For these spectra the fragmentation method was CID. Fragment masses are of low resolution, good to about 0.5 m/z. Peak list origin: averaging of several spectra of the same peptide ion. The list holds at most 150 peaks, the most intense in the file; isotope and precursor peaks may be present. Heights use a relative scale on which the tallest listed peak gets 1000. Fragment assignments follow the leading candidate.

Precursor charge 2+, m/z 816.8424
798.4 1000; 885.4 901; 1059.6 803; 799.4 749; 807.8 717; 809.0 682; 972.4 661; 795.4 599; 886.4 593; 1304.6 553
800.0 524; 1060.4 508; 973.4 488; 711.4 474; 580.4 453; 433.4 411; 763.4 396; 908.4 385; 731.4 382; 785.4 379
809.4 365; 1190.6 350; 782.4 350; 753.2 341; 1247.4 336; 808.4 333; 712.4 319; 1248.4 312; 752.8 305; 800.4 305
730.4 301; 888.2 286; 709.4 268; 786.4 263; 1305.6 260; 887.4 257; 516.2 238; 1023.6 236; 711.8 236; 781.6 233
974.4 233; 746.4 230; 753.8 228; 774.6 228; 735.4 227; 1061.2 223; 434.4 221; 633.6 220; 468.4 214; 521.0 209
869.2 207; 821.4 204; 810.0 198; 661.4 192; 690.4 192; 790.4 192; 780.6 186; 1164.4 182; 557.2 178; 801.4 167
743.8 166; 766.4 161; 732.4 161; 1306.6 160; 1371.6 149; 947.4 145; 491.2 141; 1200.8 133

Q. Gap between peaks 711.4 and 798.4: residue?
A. Peak-to-peak difference 87.0; matches serine (S), residue mass 87.0.

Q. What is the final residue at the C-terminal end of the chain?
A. R = arginine.

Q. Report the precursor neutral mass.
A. (m/z − 1.00728) × 2 = 1631.670 Da.

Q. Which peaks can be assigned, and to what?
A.
433.4 → y5+
580.4 → y6+
661.4 → b8+
709.4 → y15++
711.4 → y7+
753.2 → y16++
798.4 → y8+
807.8 → precursor-H2O++
885.4 → y9+
886.4 → y9+ 13C
972.4 → y10+
973.4 → y10+ 13C
1059.6 → y11+
1060.4 → y11+ 13C
1190.6 → y12+
1247.4 → y13+
1248.4 → y13+ 13C
1304.6 → y14+
1305.6 → y14+ 13C
1371.6 → b16+

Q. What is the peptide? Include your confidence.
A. GASLGGMSSSSMM[Oxidation]GGGSR
Confidence: 90%
Not ruled out: GASLGGMSSSSM[Oxidation]MGGGSR (confidence 10%)
The site of the modification is ambiguous.

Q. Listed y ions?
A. y5, y6, y7, y8, y9, y10, y11, y12, y13, y14, y15 and y16.

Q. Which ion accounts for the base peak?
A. That's y8+ at m/z 798.4, in other words the last 8 residues (SMMGGGSR), charge 1+.

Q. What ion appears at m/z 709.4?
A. Peak at m/z 709.4, assigned y15++: the last 15 residues (LGGMSSSSMMGGGSR), charge 2+.

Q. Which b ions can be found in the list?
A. b8 and b16.